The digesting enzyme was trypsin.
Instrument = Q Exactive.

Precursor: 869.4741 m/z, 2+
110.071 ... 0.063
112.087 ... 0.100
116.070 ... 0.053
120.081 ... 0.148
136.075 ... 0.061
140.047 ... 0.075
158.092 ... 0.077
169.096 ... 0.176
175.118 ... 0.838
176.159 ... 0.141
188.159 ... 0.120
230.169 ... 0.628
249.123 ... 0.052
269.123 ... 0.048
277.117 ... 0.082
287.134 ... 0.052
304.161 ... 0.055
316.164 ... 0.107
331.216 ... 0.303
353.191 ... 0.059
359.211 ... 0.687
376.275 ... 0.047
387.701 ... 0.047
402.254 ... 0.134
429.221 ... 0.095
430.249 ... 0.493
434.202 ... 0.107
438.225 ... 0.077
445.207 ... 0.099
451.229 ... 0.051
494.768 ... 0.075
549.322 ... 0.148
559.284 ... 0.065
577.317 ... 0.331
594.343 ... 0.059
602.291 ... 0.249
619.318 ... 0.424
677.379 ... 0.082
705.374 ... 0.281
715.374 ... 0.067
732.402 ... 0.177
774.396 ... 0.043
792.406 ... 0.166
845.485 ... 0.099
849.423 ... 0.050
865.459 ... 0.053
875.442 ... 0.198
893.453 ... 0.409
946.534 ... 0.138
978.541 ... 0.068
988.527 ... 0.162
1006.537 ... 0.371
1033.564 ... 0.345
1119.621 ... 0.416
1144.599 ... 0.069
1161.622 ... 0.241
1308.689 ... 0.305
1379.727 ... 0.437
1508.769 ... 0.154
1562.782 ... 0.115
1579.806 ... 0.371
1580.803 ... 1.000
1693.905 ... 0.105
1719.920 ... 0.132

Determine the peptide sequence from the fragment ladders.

Precursor m/z 869.4741, charge 2+, neutral mass 1736.934 Da.

y series | from C-terminus | start H2O + H+ (19.018):
y1 175.118: +156.100 = R
y2 304.161: +129.043 = E
y3 451.229: +147.068 = F
y5 619.318: +168.089 = a gap consistent with A + P
y6 732.402: +113.084 = L/I
y7 845.485: +113.083 = L/I
y8 946.534: +101.049 = T
y9 1033.564: +87.030 = S
y10 1161.622: +128.058 = Q
y11 1308.689: +147.067 = F
y12 1379.727: +71.038 = A
Between the last y ion and the whole peptide (MH+): 358.21 = E with the terminal +229.16

b series | from N-terminus | start H+ (1.007):
b1 359.211: +358.204 = E with the terminal +229.16
b2 430.249: +71.038 = A
b3 577.317: +147.068 = F
b4 705.374: +128.057 = Q
b5 792.406: +87.032 = S
b6 893.453: +101.047 = T
b7 1006.537: +113.084 = L/I
b8 1119.621: +113.084 = L/I

What the steps support is [+229.1629]-EAFQSTLL[168.089 Da]FER; they leave the rest open. I and L are not distinguished.

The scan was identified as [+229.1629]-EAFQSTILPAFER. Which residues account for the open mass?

Gap 168.089 -> PA (168.090)
The peptide's calculated mass is 1736.930 Da.

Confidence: 0.99
Interpreted peaks: y(1) (175.118); b(1) (359.211); whole tag (230.169); b(2) (430.249); y(12) (1379.727); y(5) (619.318); b(8) (1119.621); b(6) (893.453); b(7) (1006.537); y(9) (1033.564); b(3) (577.317); y(11) (1308.689); a(1) (331.216); b(4) (705.374); y(5)-17 (602.291); y(10) (1161.622); b(6)-18 (875.442); y(6) (732.402); PA internal (169.096); b(5) (792.406); b(7)-18 (988.527); a(3) (549.322); imm(F) (120.081); y(8) (946.534); a(2) (402.254); y(3)-17 (434.202); PAF internal (316.164); imm(R-17) (112.087); y(7) (845.485); PAFE internal (445.207); a(4) (677.379); FE internal (277.117); y(1)-17 (158.092); y(10)-17 (1144.599); a(7) (978.541); y(6)-17 (715.374); y(2) (304.161); a(6) (865.459); FE-28 internal (249.123); y(2)-17 (287.134); y(3) (451.229); b(5)-18 (774.396)